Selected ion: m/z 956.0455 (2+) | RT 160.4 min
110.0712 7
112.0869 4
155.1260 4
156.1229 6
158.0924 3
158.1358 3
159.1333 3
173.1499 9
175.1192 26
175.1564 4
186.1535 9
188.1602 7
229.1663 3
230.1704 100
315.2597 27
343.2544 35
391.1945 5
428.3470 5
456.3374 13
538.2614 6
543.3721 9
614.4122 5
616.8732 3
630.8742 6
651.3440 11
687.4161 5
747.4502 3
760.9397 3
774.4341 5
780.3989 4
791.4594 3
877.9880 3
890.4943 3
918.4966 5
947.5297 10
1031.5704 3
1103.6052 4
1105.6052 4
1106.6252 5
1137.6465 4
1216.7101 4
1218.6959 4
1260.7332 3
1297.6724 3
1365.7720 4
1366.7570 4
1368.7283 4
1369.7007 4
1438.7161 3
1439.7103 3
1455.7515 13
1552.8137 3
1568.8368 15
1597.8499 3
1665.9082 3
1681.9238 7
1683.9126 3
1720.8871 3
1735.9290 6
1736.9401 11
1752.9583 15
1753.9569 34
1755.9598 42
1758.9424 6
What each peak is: 112.0869 (imm. R-NH3), 158.0924 (y(1)-NH3+), 175.1192 (y(1)+), 230.1704 (tag ion), 315.2597 (a(1)+), 343.2544 (b(1)+), 391.1945 (y(3)+), 428.3470 (a(2)+), 456.3374 (b(2)+), 538.2614 (y(4)+), 543.3721 (b(3)+), 614.4122 (b(4)+), 630.8742 (b(7)++), 651.3440 (y(5)+), 687.4161 (b(8)++), 760.9397 (b(9)++), 774.4341 (b(5)+), 780.3989 (y(6)+), 947.5297 (precursor-NH3++), 1137.6465 (y(7)+), 1260.7332 (b(7)+), 1297.6724 (y(8)+), 1368.7283 (y(9)+), 1438.7161 (y(10)-NH3+), 1439.7103 (y(10)-NH3+ isotope), 1455.7515 (y(10)+), 1568.8368 (y(11)+), 1736.9401 (b(11)+)
Best hit: [TMT6plex]-LLSAC[Carbamidomethyl]K[TMT6plex]ELFSER
Chance of being right: 99%
Modifications: a TMT 6/10/11-plex tag on the N-terminus, carbamidomethylation on C5 and a TMT 6/10/11-plex tag on K6; Molecular formula: C79[13C]8H145N19[15N]2O24S; Calculated mass: 1910.0701 Da; Error: +3.3 ppm; Matched intensity: 60%; Protein: Gem-associated protein 5 (Gemin5, Q8BX17); Measured neutral mass: 1910.076 Da; Order taken from the database: S10-E11

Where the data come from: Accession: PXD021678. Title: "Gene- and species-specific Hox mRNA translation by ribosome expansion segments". Species: Mus musculus. The sample: strain: C3H/10T1/2; material: cell lysate; extract: 4xS1m aptamer RNA pulldown, RNase A eluate. The protease used was trypsin. Instrument used: LTQ Orbitrap Elite. Fragmentation used: HCD.